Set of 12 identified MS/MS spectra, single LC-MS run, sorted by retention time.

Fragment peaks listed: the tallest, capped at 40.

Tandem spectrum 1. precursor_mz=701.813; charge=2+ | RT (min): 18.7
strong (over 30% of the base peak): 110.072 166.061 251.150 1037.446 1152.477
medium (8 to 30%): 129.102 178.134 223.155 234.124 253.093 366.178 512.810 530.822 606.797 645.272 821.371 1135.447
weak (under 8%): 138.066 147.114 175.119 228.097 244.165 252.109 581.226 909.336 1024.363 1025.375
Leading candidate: LHDSEC[Carbamidomethyl]C[Carbamidomethyl]TRPK
Match confidence: 99%
Not ruled out: n/a
Molecular formula: C55H91N19O20S2 | Explained intensity: 75%
Explained peaks: H immonium (110.07), y1-H2O (129.10), y1 (147.11), a2 (223.16), y2 (244.17), b2 (251.15), int(HD) (253.09), b3 (366.18), y10 2+ (645.27), y6 (821.37), y8 (1037.45), y9-NH3 (1135.45), y9 (1152.48)

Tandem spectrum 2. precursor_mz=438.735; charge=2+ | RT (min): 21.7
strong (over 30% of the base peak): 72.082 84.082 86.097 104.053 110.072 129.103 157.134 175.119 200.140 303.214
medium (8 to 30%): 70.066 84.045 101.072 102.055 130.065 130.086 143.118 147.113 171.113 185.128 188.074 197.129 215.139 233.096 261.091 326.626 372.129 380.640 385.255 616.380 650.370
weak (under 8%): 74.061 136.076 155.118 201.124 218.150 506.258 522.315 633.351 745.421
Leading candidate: MEVVDKR
Match confidence: 95%
Not ruled out: n/a
Molecular formula: C36H65N11O12S | Explained intensity: 39%
Explained peaks: V immonium (72.08), E-H2O immonium (84.05), K-NH3 immonium (84.08), E immonium (102.06), M immonium (104.05), y1 (175.12), a2 (233.10), b2 (261.09), y2 (303.21), y5 (616.38), y6 (745.42)

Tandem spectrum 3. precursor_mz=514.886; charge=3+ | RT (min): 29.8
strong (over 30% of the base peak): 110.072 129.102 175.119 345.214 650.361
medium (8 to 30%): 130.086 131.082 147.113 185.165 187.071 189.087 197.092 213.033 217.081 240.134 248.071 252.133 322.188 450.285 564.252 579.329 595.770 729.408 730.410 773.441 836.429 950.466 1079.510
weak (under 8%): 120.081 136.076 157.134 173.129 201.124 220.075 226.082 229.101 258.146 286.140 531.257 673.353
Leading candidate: SC[Carbamidomethyl]SEENGEAEKFR
Match confidence: 99%
Not ruled out: n/a
Molecular formula: C61H95N19O26S | Explained intensity: 35%
Explained peaks: F immonium (120.08), y1 (175.12), a2 (220.08), b2 (248.07), y2 (322.19), y3 (450.29), y9-H2O 2+ (531.26), y4 (579.33), y10-H2O 2+ (595.77), y5 (650.36), y7 (836.43), y8 (950.47), y9 (1079.51)

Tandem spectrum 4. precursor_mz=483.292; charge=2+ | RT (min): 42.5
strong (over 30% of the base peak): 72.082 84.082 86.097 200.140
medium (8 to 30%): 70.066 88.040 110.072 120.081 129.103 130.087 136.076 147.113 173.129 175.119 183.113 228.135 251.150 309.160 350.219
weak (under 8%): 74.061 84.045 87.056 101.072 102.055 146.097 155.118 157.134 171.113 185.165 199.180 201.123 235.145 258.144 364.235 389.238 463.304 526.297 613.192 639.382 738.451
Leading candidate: NLVLHLEK
Match confidence: 99%
Not ruled out: n/a
Molecular formula: C44H76N12O12 | Explained intensity: 70%
Explained peaks: V immonium (72.08), E-H2O immonium (84.05), K-NH3 immonium (84.08), L/I immonium (86.10), a1 (87.06), E immonium (102.06), H immonium (110.07), y1-H2O (129.10), y1-NH3 (130.09), y1 (147.11), a2 (200.14), b2 (228.14), int(LH) (251.15), y2-H2O (258.14), int(VLH) (350.22), int(LHL) (364.24), y3 (389.24), int(LVLH) (463.30), y4 (526.30), y5 (639.38), y6 (738.45)

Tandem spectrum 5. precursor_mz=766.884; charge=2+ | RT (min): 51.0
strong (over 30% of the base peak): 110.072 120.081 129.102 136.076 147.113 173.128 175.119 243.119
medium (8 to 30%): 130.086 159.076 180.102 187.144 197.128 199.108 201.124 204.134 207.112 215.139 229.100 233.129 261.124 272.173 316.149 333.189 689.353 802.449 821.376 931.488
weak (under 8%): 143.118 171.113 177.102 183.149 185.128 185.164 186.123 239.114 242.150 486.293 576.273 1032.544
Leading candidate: SLDANTEIIQDTGR
Match confidence: 99%
Not ruled out: n/a
Molecular formula: C62H105N19O26 | Explained intensity: 24%
Explained peaks: a2 (173.13), y1 (175.12), b2 (201.12), b3 (316.15), y3 (333.19), y5 (576.27), y6 (689.35), y7 (802.45), y8 (931.49), y9 (1032.54)

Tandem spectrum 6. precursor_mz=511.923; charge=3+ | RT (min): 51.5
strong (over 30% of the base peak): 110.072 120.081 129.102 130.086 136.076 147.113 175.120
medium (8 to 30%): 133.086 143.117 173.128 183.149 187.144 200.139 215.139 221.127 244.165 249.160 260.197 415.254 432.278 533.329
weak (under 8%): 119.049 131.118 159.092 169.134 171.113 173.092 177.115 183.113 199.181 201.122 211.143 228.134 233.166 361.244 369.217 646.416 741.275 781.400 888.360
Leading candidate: SNTHDEGFLTATLK
Match confidence: 99%
Not ruled out: n/a
Molecular formula: C66H104N18O24 | Explained intensity: 61%
Explained peaks: H immonium (110.07), F immonium (120.08), y1-H2O (129.10), y1-NH3 (130.09), y1 (147.11), int(TA) (173.09), int(LT-CO) (187.14), int(LT) (215.14), y2 (260.20), y3 (361.24), y4-NH3 (415.25), y4 (432.28), y5 (533.33), y6 (646.42), b7 (741.28), b8 (888.36)

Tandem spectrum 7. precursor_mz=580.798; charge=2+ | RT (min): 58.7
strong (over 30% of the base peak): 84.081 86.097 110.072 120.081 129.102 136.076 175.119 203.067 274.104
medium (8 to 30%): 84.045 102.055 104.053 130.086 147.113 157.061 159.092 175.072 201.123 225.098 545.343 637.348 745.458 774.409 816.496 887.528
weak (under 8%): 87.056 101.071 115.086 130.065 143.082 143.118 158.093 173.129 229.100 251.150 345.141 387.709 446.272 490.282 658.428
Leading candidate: SDALHFMALR
Match confidence: 99%
Not ruled out: n/a
Molecular formula: C51H81N15O14S | Explained intensity: 54%
Explained peaks: L/I immonium (86.10), M immonium (104.05), H immonium (110.07), F immonium (120.08), y1-NH3 (158.09), a2 (175.07), y1 (175.12), b2 (203.07), int(LH) (251.15), b3 (274.10), y6 2+ (387.71), y4 (490.28), y5 (637.35), y6 (774.41)
Apparently also in the isolation window: SDAAASLVSLAR, charge 2, m/z 580.82; its peaks: b4 (345.14), y4 (446.27), y5 (545.34), y6 (658.43), y7 (745.46), y8 (816.50), y9 (887.53)

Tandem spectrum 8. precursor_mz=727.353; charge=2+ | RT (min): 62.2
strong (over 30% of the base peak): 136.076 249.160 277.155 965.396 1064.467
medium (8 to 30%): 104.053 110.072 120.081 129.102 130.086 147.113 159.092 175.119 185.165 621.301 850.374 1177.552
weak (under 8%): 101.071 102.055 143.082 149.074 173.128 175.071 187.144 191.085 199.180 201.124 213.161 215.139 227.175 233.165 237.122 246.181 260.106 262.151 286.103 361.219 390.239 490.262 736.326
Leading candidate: YLLVDNDMEVSR
Match confidence: 99%
Not ruled out: n/a
Molecular formula: C62H100N16O22S | Explained intensity: 74%
Explained peaks: E immonium (102.06), M immonium (104.05), Y immonium (136.08), y1 (175.12), int(LV-CO) (185.17), int(LL-CO) (199.18), int(LV) (213.16), int(LL) (227.18), a2 (249.16), y2 (262.15), b2 (277.16), y3 (361.22), b3 (390.24), y4 (490.26), y5 (621.30), y6 (736.33), y7 (850.37), y8 (965.40), y9 (1064.47), y10 (1177.55)

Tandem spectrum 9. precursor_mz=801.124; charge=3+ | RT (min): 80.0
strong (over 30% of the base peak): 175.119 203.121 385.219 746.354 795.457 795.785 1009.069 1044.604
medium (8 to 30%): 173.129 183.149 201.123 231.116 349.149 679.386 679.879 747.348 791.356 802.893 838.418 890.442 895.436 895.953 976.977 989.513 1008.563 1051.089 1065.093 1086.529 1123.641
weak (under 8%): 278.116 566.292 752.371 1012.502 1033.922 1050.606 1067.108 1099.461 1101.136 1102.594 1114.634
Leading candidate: RIDNYEVVIVRPLSSVSSLVR
Match confidence: 90%
Not ruled out: n/a
Molecular formula: C106H181N31O32 | Explained intensity: 63%
Explained peaks: int(LS-CO) (173.13), y1 (175.12), int(LS) (201.12), int(NY) (278.12), b3 (385.22), b11 2+ (679.39), b6 (791.36), p-NH3 3+ (795.46), p-NH3 3+ 13C (795.79), b7 (890.44), b8 (989.51), y18 2+ (1009.07), y10 (1044.60), b9 (1102.59), y20-NH3 2+ (1114.63)

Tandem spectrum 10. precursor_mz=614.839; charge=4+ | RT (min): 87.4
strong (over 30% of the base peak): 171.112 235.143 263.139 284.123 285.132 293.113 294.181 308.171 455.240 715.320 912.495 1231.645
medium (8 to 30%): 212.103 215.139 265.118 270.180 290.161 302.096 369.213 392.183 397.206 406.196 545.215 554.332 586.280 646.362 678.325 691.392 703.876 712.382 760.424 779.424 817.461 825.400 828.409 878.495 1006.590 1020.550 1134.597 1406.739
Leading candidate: AVVYVYELIDGEVKVDKIEFK
Match confidence: 90%
Not ruled out: n/a
Molecular formula: C116H182N24O34 | Explained intensity: 23%
Explained peaks: b2 (171.11), b3 (270.18), y2 (294.18), int(DGE) (302.10), int(VYE) (392.18), y3-NH3 (406.20), y11 2+ (646.36), y12 2+ (703.88), y13 2+ (760.42), y6 (779.42), y7 (878.50), y8 (1006.59), y19-H2O 2+ (1134.60), y12 (1406.74)
Apparently also in the isolation window: AVHFMELPGEIPNSELHFFIK, charge 4, m/z 614.57; its peaks: b3 (308.17), b4 (455.24), y4 (554.33), b5 (586.28), y5 (691.39), b6 (715.32), b7 (828.41), y8 (1020.55), y10 (1231.65)

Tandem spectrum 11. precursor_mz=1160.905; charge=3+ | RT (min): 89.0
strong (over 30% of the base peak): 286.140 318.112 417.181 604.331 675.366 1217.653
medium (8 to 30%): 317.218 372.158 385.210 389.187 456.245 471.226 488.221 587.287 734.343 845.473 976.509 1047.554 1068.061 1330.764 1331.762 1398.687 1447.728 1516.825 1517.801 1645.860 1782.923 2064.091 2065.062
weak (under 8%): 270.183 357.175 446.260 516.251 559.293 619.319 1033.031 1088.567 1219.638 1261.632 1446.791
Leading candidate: MGEVVAVTGDGTNDAPALHEADIGLAMGIAGTEVAK
Match confidence: 99%
Not ruled out: n/a
Molecular formula: C147H242N40O53S2 | Explained intensity: 81%
Explained peaks: int(VVA) (270.18), int(GEV) (286.14), y3 (317.22), b3 (318.11), int(ADIG) (357.18), int(GEVV) (385.21), a4 (389.19), b4 (417.18), y4 (446.26), b5 (516.25), a6 (559.29), b6 (587.29), y6 (604.33), int(PALHEA) (619.32), y7 (675.37), y9 (845.47), y10 (976.51), y11 (1047.55), y22 2+ (1068.06), y13 (1217.65), y26 2+ (1261.63), y14 (1330.76), y14 13C (1331.76), y30 2+ (1447.73), y16 (1516.83), y17 (1645.86), y18 (1782.92), y21 (2064.09)

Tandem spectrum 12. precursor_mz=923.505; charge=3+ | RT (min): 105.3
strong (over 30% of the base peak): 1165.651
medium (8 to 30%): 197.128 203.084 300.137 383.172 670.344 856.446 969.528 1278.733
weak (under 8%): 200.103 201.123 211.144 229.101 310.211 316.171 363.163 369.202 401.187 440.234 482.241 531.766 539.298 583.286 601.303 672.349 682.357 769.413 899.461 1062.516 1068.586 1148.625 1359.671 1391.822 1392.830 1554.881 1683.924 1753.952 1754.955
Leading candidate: MALPMATVTVAQYLLPVISVMVAGHR
Match confidence: 99%
Not ruled out: n/a
Molecular formula: C125H210N32O32S3 | Explained intensity: 84%
Explained peaks: int(PV) (197.13), int(AQ) (200.10), int(TV) (201.12), b2 (203.08), int(LP) (211.14), int(PM) (229.10), int(PMA) (300.14), int(LPV) (310.21), b3 (316.17), int(AQY) (363.16), y3 (369.20), int(PMAT) (401.19), y4 (440.23), y5 (539.30), int(PMATVT) (601.30), y6 (670.34), y7 (769.41), y8 (856.45), y9 (969.53), y10 (1068.59), y11-NH3 (1148.63), y11 (1165.65), y12 (1278.73), b13-H2O (1359.67), y13 (1391.82), y13 13C (1392.83), y14 (1554.88)

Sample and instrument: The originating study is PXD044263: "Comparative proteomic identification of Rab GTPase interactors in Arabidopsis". The material is from Arabidopsis thaliana. Experimental condition: strain: Col-0; material: roots; treatment: naphthyl acetic acid; dose: 5 µM; time: 3 days after treatment (17 days growth); medium: 0.3x Murashige and Skoog, 1% sucrose, liquid; extract: anti-GFP co-immunoprecipitation of crosslinked microsomes. Proteins were proteolysed with trypsin. Instrument = Q Exactive.